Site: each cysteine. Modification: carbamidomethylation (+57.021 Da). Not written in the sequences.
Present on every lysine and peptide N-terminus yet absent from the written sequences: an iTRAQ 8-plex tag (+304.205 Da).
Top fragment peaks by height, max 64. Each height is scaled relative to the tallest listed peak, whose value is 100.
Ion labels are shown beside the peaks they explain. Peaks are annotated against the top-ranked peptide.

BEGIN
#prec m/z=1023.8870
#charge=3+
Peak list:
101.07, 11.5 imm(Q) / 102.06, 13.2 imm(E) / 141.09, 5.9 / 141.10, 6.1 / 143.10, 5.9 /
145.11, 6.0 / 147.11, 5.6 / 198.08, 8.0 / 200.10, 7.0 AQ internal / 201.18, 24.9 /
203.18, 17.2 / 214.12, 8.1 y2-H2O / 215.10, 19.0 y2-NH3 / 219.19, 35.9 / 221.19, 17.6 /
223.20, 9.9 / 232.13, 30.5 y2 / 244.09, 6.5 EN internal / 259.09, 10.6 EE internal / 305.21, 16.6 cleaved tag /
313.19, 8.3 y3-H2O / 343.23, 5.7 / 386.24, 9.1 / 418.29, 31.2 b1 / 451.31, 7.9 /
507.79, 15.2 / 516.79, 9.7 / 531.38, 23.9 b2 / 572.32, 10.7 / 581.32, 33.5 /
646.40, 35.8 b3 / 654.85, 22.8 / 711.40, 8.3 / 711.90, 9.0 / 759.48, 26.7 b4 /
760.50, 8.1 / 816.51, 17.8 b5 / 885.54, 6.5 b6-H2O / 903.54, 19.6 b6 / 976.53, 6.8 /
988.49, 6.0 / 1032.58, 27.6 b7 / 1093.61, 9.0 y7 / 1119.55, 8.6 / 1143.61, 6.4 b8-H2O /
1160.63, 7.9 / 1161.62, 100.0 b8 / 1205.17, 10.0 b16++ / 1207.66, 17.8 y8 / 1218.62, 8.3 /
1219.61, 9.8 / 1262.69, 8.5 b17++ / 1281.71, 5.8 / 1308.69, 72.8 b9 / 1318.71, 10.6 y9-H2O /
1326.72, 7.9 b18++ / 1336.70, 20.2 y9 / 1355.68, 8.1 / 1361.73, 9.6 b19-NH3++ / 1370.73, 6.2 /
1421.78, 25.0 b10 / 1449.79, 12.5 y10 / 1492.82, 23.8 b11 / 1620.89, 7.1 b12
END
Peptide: LLDLGSEEFLAQLENKDQSVNV, probability 99%
Molecular formula: C121[13C]14H221N33[15N]2O45; Theoretical neutral mass: 3068.6491 Da; Mass error: -3.2 ppm; Cleavages seen: 19 of 21; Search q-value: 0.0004; Protein: phosphoribosylaminoimidazole carboxylase (PHATRDRAFT_56626, B7FS21); Protein positions: 587-608; Observed mass: 3068.639 Da; Order not fixed by the main ion series: S19-V20, N21-V22

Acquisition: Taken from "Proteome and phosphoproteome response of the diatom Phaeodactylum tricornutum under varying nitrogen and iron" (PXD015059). Organism of origin: Phaeodactylum tricornutum. Trypsin digestion, iTRAQ 8-plex labelling, fractionation, IMAC phosphopeptide enrichment for phospho runs, LC-MS/MS on LTQ Orbitrap Velos or Velos Pro. Experimental condition: material: cells. Proteins were cut into peptides with trypsin. Acquisition was done on LTQ Orbitrap Velos.